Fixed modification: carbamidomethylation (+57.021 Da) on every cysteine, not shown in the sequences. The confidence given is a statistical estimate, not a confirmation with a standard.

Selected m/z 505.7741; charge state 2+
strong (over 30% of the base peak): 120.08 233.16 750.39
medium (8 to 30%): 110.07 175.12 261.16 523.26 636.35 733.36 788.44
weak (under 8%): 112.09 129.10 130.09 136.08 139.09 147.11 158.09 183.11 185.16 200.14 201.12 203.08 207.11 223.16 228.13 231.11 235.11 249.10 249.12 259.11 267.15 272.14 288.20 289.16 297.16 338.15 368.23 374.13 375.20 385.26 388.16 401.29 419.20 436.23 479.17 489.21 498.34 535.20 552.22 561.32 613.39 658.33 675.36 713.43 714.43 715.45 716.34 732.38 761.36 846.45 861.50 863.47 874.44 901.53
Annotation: y1 +R 175.12, y2 +N 289.16, y3 +F 436.23, y4 +S 523.26, y5 +L 636.35, y6 +N 750.39, y7 +L 863.47, b2 +FL 261.16, b3 +N 375.20, y1-17 158.09, y2-17 272.14, y3-17 419.20, y6-18 732.38, y6-17 733.36, y7-17 846.45, a2 233.16, int. LS-18 183.11, int. LN-28 200.14, int. LS 201.12, int. SF-28 207.11, int. LN 228.13, int. SF 235.11, imm. R-17 112.09, imm. F 120.08
Candidate: FLNLSFNR - almost certain
Calculated mass: 1009.5345 Da | Mass error: -0.9 ppm | Matched intensity: 71% | Residues the ladder does not order: none

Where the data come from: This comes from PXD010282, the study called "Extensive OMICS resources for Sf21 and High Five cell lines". The study's record names Spodoptera frugiperda and Trichoplusia ni. Conditions of this sample: strain: Sf21; material: cells; extract: tryptic peptides, high pH reversed-phase prefractionated; method: MaxQuant Andromeda peak list, HCD FTMS. The digest was prepared with trypsin. The peak lists were processed by MaxQuant, which moves fragments of known charge to their 1+ m/z.